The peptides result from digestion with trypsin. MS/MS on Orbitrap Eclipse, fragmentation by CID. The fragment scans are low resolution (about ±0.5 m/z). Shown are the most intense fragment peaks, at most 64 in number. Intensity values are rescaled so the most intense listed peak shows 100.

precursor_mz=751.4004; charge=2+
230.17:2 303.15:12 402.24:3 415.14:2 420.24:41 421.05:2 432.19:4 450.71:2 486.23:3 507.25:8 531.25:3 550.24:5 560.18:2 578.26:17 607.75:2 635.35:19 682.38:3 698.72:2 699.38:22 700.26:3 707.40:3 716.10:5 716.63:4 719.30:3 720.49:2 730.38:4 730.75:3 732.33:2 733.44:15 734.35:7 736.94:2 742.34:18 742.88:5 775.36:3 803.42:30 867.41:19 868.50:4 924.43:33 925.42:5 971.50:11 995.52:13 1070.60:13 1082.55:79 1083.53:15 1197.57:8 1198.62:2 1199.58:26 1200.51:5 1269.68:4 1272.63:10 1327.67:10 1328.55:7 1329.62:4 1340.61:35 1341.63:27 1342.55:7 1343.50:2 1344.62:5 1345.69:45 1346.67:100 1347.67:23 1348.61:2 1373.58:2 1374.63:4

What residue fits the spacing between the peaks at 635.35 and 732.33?
The gap comes to 96.98. The residue that fits is proline (P), residue mass 97.05.

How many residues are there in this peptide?
A total of 13 residues.

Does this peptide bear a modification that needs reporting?
Modified: yes (a TMTpro tag on the N-terminus).

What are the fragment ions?
303.15 y3 +GAR; 432.19 y4 +E; 531.25 y5 +V; 699.38 y7 +PA; 867.41 y9 +PA; 924.43 y10 +G; 995.52 y11 +A; 1082.55 y12 +S; 420.24 b1 +[TMTpro]-D; 507.25 b2 +S; 578.26 b3 +A; 635.35 b4 +G; 732.33 b5 +P; 803.42 b6 +A; 971.50 b8 +PA; 1070.60 b9 +V; 1199.58 b10 +E; 1327.67 b12 +GA; 415.14 y4-NH3; 682.38 y7-NH3; 550.24 a3; 775.36 a6; 742.34 prec-H2O^2; 421.05 b1 isotope; 700.26 y7 isotope; 868.50 y9 isotope; 925.42 y10 isotope; 1083.53 y12 isotope; 1200.51 b10 isotope; 1328.55 b12 isotope

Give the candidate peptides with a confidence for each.
[TMTpro]-DSAGPAPAVEGAR
How sure: almost certain, 99%